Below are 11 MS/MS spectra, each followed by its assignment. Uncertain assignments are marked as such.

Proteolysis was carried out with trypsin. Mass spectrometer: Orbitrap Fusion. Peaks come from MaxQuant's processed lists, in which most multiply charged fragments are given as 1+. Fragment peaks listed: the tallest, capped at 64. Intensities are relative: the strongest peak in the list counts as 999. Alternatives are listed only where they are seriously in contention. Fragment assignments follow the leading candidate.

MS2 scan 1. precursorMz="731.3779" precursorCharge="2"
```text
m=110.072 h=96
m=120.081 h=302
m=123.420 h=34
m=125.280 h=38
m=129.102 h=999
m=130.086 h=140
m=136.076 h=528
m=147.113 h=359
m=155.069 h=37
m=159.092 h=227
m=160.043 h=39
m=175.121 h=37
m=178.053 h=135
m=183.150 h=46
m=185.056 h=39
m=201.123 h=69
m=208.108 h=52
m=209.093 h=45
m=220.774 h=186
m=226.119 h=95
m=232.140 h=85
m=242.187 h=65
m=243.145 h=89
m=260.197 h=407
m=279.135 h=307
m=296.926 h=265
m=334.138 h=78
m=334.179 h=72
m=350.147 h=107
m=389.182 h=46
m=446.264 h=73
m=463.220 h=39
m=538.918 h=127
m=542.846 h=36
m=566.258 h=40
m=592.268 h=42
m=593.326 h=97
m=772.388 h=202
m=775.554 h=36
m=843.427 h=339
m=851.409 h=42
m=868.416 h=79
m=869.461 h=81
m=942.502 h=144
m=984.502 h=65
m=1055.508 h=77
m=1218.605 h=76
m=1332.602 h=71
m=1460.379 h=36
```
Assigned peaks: y1 +K (147.113), y2 +L (260.197), y4 +AD (446.264), y5 +F (593.326), y7 +YL (869.461), y8 +D (984.502), y10 +YA (1218.605), b2 +KN (243.145), b5 +YAD (592.268), b7 +YL (868.416), y1-H2O (129.102), y1-NH3 (130.086), y2-H2O (242.187), b2-NH3 (226.119), b3-NH3 (389.182), int. FAD (334.138), int. ADYL (463.220), imm F (120.081), imm Y (136.076)
What it could be:
1) KNYADYLFADLK selected as M+1 (0.99)
Formula: C69H101N15O20
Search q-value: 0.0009
Observed mass: 1460.741 Da (M+1 peak)

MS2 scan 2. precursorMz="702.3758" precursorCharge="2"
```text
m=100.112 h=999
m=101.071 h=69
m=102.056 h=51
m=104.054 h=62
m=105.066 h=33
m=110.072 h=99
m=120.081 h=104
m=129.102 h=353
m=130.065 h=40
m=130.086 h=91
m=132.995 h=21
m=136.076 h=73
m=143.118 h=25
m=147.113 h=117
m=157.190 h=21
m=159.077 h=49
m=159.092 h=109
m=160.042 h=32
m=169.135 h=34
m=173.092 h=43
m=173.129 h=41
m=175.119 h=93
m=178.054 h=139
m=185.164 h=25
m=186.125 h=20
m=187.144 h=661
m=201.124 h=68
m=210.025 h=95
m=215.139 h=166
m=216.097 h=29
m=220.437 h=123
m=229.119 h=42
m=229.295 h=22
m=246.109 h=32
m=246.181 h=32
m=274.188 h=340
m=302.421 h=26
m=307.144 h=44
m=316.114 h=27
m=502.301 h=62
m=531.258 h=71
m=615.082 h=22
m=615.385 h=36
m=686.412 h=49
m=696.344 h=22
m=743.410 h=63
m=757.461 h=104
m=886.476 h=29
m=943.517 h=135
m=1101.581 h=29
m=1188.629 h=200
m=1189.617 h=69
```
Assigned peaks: y1 +R (175.119), y2 +V (274.188), y4 +LD (502.301), y5 +I (615.385), y6 +A (686.412), y7 +A (757.461), y9 +GE (943.517), y11 +GT (1101.581), y12 +S (1188.629), b2 +TI (215.139), a2 (187.144), int. GTG (216.097), int. SGT (246.109), imm E (102.056)
What it could be:
1) TISGTGEAAILDVR selected as M+1 (0.90)
Formula: C59H103N17O22
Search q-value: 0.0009
Observed mass: 1402.737 Da (M+1 peak)

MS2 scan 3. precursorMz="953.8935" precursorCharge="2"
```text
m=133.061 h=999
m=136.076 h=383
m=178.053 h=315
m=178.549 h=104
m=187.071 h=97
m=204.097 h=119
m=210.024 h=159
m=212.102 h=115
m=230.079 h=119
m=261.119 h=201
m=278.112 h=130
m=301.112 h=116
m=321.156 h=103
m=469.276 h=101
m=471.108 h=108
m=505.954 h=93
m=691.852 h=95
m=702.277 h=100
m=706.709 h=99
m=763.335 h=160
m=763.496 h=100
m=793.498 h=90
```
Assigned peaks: y1 +N (133.061), y2 +A (204.097), y3 +G (261.119), y8 (763.335), b3 +GGD (230.079), b4 +A (301.112), b9 (702.277), y2-NH3 (187.071), int. PN (212.102), int. GYG (278.112), imm Y (136.076)
What it could be:
1) GGDASGEGANGGVDPNAGYGAN (0.90)
Formula: C75H111N25O34
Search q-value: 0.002
Observed mass: 1905.772 Da

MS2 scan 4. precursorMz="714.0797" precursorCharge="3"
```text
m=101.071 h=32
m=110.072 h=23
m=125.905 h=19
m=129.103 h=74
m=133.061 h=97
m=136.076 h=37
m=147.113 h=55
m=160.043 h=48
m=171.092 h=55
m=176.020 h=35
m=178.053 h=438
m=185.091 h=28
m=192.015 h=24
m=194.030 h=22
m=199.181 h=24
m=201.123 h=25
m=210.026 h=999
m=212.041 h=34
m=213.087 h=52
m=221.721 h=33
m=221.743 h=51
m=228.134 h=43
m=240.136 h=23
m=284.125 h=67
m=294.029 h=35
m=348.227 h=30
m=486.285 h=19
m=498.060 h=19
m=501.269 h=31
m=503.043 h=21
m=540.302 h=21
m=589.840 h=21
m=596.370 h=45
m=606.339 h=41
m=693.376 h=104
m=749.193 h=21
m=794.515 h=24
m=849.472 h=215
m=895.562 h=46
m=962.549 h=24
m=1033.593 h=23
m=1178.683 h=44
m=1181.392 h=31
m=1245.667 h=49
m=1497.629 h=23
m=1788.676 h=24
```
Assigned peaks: no ion series assigned
What it could be: unknown
Observed mass: 2139.217 Da

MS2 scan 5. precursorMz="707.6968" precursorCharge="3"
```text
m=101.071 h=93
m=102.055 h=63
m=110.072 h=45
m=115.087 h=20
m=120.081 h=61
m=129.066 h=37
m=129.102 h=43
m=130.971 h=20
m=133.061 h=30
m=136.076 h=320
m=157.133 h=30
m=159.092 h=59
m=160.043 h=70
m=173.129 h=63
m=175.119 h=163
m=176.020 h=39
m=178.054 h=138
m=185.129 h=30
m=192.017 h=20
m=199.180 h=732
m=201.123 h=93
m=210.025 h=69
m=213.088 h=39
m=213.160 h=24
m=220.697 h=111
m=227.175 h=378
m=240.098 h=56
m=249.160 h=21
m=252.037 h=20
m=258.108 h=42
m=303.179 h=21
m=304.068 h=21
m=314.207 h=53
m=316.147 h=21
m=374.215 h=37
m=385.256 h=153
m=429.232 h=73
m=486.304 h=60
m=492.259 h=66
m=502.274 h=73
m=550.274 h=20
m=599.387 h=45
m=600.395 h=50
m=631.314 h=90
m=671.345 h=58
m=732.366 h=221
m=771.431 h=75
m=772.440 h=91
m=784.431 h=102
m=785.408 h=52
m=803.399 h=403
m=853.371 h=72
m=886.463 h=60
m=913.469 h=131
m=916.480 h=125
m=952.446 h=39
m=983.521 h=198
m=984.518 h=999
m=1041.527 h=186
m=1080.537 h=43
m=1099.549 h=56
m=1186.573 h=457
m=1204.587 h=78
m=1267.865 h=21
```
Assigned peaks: y1 +R (175.119), y2 +Q (303.179), y3 +A (374.215), y4 +Q (502.274), y5 +E (631.314), y6 +T (732.366), y7 +A (803.399), y8 +L (916.480), b2 +SL (201.123), b6 (671.345), b7 +L (784.431), b8 +E (913.469), b9 +Q (1041.527), b10 +Y (1204.587), b10-H2O (1186.573), a2 (173.129), imm Q (101.071), imm E (102.055), imm Y (136.076)
What it could be:
1) SLRDQALEQYLATEQAQR selected as M+1 (0.99)
Formula: C89H146N28O32
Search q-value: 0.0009
Observed mass: 2120.069 Da (M+1 peak)

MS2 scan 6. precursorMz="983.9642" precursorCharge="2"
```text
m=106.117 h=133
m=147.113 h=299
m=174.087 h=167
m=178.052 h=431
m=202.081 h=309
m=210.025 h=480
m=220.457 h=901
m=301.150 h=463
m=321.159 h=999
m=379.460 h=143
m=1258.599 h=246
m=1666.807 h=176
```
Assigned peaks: y1 +K (147.113), y2 +C[Propionamide] (321.159), y10 (1258.599), y14 (1666.807), b2 +NS (202.081), b3 +V (301.150), a2 (174.087)
What it could be:
1) NSVSGTYGYFKEEALC[Propionamide]K (0.40)
2) none of these (0.60)
Observed mass: 1965.914 Da

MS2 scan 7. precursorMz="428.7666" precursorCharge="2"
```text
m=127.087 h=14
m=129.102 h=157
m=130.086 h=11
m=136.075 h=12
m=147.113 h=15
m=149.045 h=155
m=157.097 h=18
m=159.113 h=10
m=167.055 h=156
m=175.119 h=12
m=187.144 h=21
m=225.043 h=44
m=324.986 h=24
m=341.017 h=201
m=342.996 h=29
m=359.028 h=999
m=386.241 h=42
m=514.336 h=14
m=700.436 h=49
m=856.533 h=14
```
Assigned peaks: y1 +K (147.113), y4 +PAA (386.241), y5 +K (514.336), y7 +SV (700.436), b2 +GV (157.097), y1-NH3 (130.086), a2 (129.102)
What it could be:
1) GVSVKPAAK (0.90)
Formula: C38H69N11O11
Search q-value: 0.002
Observed mass: 855.519 Da

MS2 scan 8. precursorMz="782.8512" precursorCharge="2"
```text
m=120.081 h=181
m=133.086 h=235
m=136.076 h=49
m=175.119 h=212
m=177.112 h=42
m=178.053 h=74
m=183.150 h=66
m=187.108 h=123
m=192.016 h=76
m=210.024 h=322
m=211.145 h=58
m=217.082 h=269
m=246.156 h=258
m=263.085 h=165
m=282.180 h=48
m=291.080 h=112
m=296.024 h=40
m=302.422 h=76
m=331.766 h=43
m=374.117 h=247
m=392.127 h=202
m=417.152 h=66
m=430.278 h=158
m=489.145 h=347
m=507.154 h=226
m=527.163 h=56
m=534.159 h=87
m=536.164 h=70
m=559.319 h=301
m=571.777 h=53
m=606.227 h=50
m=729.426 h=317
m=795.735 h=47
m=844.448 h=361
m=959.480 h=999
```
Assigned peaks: y1 +R (175.119), y2 +A (246.156), y4 +AL (430.278), y5 +E (559.319), y7 +GI (729.426), y8 +D (844.448), y9 +D (959.480), b2 +C[Pyro-carbamidomethyl]F (291.080), b3 +T (392.127), b4 +D (507.154), b5 +V (606.227), b3-H2O (374.117), b4-H2O (489.145), a2 (263.085), int. TD (217.082), imm F (120.081)
What it could be:
1) C[Pyro-carbamidomethyl]FTDVDDGIEALAR (0.75)
2) none of these (0.25)
Observed mass: 1563.688 Da

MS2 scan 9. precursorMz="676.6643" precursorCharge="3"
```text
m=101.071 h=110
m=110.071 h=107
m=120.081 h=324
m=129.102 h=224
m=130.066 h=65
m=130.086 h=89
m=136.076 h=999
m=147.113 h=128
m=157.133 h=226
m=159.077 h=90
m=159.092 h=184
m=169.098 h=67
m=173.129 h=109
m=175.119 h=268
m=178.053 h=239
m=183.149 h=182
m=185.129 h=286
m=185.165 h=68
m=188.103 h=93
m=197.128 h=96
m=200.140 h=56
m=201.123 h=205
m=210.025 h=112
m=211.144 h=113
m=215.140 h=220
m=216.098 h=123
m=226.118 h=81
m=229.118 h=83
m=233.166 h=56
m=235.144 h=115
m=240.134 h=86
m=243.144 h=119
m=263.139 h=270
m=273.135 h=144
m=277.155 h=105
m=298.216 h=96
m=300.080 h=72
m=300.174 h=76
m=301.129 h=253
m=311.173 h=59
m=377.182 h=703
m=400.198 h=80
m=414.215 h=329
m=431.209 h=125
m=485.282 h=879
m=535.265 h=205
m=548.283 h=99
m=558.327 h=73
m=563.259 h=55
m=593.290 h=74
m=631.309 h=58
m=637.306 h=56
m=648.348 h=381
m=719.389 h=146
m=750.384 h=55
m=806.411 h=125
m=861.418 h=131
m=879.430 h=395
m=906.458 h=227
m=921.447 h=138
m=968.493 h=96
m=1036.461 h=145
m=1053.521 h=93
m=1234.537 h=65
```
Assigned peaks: y1 +R (175.119), y5 (485.282), y5++ (243.144), y6 +Y (648.348), y7 +A (719.389), y8 +S (806.411), y9 +D (921.447), y10 +D (1036.461), b5 (548.283), b8 +PAY (879.430), y6-NH3 (631.309), b8-H2O (861.418), b8-H2O++ (431.209), a2 (215.140), int. APA (240.134), int. PAAA (311.173), int. PHAPAY (637.306), imm H (110.071), imm Y (136.076)
What it could be:
1) ELPHAPAYIDDSAYPAAAR (0.99)
Formula: C91H134N24O29
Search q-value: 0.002
Observed mass: 2026.971 Da

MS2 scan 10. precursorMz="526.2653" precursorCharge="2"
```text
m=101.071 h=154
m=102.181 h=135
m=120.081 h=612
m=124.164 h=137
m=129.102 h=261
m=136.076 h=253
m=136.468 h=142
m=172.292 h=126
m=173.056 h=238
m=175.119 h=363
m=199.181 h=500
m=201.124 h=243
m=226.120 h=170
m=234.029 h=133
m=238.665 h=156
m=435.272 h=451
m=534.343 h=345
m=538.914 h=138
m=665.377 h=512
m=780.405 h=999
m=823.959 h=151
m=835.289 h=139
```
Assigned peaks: y1 +R (175.119), y3 +IF (435.272), y4 +V (534.343), y5 +M (665.377), y6 +D (780.405), b2 +GD (173.056), imm F (120.081)
What it could be:
1) GDVDMVIFR (0.99)
Formula: C46H74N12O14S
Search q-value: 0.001
Observed mass: 1050.516 Da

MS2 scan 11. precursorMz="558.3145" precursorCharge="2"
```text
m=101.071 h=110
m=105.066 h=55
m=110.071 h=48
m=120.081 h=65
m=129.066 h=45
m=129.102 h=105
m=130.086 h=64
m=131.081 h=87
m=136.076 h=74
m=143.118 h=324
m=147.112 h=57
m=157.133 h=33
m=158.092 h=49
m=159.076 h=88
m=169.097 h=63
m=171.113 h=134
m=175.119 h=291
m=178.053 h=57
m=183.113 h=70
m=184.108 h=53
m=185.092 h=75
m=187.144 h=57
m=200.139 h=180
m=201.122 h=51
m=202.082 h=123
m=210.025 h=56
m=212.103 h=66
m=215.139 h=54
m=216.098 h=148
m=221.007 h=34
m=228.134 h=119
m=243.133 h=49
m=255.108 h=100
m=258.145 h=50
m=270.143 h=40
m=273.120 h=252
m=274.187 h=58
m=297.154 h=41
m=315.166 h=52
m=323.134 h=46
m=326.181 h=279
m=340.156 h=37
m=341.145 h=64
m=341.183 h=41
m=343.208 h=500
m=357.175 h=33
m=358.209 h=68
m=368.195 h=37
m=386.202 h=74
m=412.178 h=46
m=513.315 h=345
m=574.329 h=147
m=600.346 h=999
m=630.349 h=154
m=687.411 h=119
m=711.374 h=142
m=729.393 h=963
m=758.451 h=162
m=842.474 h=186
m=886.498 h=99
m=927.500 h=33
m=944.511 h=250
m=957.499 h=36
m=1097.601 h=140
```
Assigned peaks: y1 +R (175.119), y2 +V (274.187), y5 +QVE (630.349), y8 +SQV (944.511), b2 +AV (171.113), b3 +S (258.145), b4 +Q (386.202), y1-NH3 (158.092), b4-H2O (368.195), a2 (143.118), a4 (358.209), imm Q (101.071)
What it could be:
1) AVSQVQVEVR selected as M+1 (0.90)
2) QTQALSLAQR (0.05)
Formula: C47H83N15O16
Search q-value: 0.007
Observed mass: 1114.614 Da (M+1 peak)